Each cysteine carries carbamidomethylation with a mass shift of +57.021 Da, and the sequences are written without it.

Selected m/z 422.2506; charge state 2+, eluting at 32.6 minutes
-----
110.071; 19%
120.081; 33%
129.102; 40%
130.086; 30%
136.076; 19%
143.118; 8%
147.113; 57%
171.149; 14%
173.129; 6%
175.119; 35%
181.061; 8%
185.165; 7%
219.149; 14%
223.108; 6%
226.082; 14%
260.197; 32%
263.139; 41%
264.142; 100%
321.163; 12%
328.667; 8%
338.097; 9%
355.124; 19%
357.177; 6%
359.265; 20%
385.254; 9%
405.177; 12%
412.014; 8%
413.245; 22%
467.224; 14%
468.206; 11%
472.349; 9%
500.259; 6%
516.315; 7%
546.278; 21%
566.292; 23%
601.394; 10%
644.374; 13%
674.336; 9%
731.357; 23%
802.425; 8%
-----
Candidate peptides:
1. QNELVIK (very high)
PTMs: none; Elemental formula: C37H66N10O12; Error: +0.6 ppm; Backbone bonds with an ion: 5 of 6; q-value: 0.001; Taxon: Phaffia rhodozyma
Annotation: 129.102 y1-H2O, 130.086 y1-NH3, 147.113 y1, 226.082 b2-NH3, 260.197 y2, 355.124 b3-NH3, 357.177 internal NEL, 359.265 y3, 413.245 precursor-H2O++, 467.224 b4-H2O, 468.206 b4-NH3, 472.349 y4, 566.292 b5-H2O, 601.394 y5

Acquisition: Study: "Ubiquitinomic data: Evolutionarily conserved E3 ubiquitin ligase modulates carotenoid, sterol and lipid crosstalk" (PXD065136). Sample source (organism): Phaffia rhodozyma. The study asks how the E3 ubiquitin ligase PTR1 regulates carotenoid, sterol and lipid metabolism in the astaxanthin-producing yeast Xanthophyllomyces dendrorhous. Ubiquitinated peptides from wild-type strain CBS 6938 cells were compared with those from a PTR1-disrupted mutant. Sample conditions: strain: CBS 6938; material: cells; time: 12 h culture; extract: K-ε-GG ubiquitin remnant peptide enrichment. Proteolysis was carried out with trypsin. Data were collected with HCD fragmentation on Q Exactive HF-X.